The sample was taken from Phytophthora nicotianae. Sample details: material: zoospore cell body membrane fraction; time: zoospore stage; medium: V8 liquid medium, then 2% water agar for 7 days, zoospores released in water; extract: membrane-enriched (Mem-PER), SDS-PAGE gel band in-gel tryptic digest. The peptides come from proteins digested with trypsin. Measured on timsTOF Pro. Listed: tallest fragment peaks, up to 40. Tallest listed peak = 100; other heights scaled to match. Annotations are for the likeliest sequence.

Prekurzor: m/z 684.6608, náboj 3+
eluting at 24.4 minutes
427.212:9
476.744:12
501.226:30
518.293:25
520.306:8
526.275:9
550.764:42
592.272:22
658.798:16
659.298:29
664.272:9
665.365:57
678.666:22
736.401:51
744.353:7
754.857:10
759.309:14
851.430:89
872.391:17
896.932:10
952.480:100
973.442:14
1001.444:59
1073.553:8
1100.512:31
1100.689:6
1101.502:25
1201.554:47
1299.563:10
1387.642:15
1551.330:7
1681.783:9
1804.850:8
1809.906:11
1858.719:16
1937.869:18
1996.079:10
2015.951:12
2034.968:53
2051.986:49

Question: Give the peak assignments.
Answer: 518.293 y5, 665.365 y6, 736.401 y7, 851.430 y8, 952.480 y9, 476.744 y9 2+, 526.275 y10 2+, 1681.783 y15, 872.391 b7, 1001.444 b8, 501.226 b8 2+, 1100.512 b9, 550.764 b9 2+, 1201.554 b10, 658.798 b11 2+, 1387.642 b12, 1804.850 b16, 896.932 y16-NH3 2+, 592.272 b10-H2O 2+, 1299.563 b11-NH3, 678.666 precursor-H2O 3+, 2051.986 precursor

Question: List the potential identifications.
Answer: IEQKDEEEVTDAFGNVTK
Confidence in the match: 99%
Lower-ranked matches: nothing close

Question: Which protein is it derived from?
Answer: Elongation factor 3 (AM587_10012948, A0A0W8BZ69), residues 986 to 1003 (not unique: other genes encoding it, 2).

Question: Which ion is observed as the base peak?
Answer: m/z 952.480: y9, the last 9 residues (TDAFGNVTK), charge 1+.

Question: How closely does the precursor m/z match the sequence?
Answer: Calculated m/z 684.6638 implies an error of -4.3 ppm.